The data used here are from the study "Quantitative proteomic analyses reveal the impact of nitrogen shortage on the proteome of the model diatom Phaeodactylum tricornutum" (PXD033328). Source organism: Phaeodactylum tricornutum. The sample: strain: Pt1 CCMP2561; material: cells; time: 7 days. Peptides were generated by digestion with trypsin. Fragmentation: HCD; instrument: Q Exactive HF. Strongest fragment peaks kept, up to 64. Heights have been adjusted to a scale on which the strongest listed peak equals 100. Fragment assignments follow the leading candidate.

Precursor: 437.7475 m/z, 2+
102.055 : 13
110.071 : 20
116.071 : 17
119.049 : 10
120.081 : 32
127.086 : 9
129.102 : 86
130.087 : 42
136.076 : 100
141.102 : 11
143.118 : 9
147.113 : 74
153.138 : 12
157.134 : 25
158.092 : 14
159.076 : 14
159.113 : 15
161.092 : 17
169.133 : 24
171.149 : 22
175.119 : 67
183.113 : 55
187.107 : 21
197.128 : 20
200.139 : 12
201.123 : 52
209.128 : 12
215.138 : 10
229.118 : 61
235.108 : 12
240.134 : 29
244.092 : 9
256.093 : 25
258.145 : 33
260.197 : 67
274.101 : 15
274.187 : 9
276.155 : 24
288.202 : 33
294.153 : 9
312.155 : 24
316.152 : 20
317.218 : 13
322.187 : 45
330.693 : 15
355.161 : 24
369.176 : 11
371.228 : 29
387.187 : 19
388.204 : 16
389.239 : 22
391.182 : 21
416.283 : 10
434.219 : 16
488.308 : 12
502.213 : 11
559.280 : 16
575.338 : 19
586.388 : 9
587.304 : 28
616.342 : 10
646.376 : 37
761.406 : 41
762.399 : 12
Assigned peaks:
m/z 147.113: y1+ +K
m/z 260.197: y2+ +L
m/z 389.239: y3+ +E
m/z 488.308: y4+ +V
m/z 575.338: y5+ +S
m/z 646.376: y6+ +A
m/z 761.406: y7+ +D
m/z 229.118: b2+ +LD
m/z 387.187: b4+ +AS
m/z 129.102: y1-H2O+
m/z 130.087: y1-NH3+
m/z 371.228: y3-H2O+
m/z 369.176: b4-H2O+
m/z 201.123: a2+
m/z 240.134: int(ASV-H2O)
m/z 256.093: int(DAS-H2O)
m/z 258.145: int(ASV)
m/z 274.101: int(DAS)
m/z 316.152: int(SVE)
m/z 102.055: immonium E
Peptide candidates: {"LDASVELK": "firm"}
Modifications: none
Monoisotopic mass: 873.4807 Da
Cleavages seen: 7 of 7
Protein match: ATP synthase epsilon chain, chloroplastic (atpE, A0T0D1)
Organism: Phaeodactylum tricornutum
Precursor neutral mass: 873.480 Da
Order not shown by the fragments: none